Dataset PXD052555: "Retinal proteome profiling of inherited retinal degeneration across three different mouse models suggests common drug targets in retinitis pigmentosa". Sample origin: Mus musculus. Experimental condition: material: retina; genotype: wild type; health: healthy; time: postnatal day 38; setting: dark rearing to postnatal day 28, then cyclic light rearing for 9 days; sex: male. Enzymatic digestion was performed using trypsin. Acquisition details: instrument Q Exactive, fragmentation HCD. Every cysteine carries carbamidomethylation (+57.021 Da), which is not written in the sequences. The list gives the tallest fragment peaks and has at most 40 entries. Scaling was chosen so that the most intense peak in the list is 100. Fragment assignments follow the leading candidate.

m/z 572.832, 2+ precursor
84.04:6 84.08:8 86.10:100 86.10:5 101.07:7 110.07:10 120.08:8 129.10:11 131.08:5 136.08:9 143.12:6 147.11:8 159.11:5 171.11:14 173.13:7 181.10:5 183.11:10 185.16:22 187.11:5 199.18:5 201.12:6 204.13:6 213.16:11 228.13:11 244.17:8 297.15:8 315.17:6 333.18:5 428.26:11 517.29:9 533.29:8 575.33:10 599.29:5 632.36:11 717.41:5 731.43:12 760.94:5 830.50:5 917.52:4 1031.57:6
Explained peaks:
147.11  y1 +K
517.29  y5
717.41  y7 +SI
830.50  y8 +L
917.52  y9 +S
1031.57  y10 +N
228.13  b2 +LN
315.17  b3 +S
129.10  y1-18
297.15  b3-18
84.08  K-17 immonium
86.10  L/I immonium
Top hit: LNSLSIPSVSK
Confidence in the match: 0.95
Molecular formula: C50H89N13O17; Monoisotopic mass: 1143.6499 Da; Share of listed intensity explained: 44%; Bond coverage: 6 of 10; Protein: Guided entry of tail-anchored proteins factor CAMLG (Camlg, P49070); Measured neutral mass: 1143.649 Da
Likely interfering peptide: LGGSVVVSLEGK [z=2] - b2 171.11, y2 204.13, y3 333.18, y5 533.29, y6 632.36, y7 731.43